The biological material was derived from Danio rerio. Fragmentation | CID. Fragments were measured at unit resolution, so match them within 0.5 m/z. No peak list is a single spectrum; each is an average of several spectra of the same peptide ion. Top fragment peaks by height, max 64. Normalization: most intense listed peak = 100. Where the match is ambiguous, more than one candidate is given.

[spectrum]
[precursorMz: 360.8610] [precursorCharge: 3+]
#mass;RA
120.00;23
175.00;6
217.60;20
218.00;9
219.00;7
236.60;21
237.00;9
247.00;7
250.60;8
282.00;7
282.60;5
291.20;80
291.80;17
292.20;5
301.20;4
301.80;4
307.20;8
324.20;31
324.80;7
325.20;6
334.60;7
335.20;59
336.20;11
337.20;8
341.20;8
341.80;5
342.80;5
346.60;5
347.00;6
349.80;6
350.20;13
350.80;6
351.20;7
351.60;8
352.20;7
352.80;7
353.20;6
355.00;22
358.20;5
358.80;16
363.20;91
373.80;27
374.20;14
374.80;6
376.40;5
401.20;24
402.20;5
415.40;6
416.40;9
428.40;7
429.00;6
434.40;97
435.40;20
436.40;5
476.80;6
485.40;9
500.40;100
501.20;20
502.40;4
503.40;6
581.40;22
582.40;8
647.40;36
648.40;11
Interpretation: REDVFVTSK (highly likely); or RDDIFVTSK (less likely)
The fragments do not clearly separate these candidates.
Calculated mass: 1079.5611 Da | Explained intensity: 59% | Backbone bonds with an ion: 4 of 8 | From protein: Aldo-keto reductase family 1 member A1-B (akr1a1b, Q568L5) | Position in protein: 71-79 | Residues whose order the peaks leave open: R1-D3, T7-K9
Assigned peaks (top candidate): 500.40 b4, 434.40 y4, 291.20 y5++, 335.20 y3, 647.40 b5, 324.20 b5++, 373.80 b6++, 401.20 b3, 120.00 immonium F, 581.40 y5, 355.00 parent-H2O+++, 435.40 y4 isotope, 217.60 y4++, 501.20 b4 isotope, 648.40 b5 isotope, 250.60 b4++, 341.20 y6++, 582.40 y5 isotope, 402.20 b3 isotope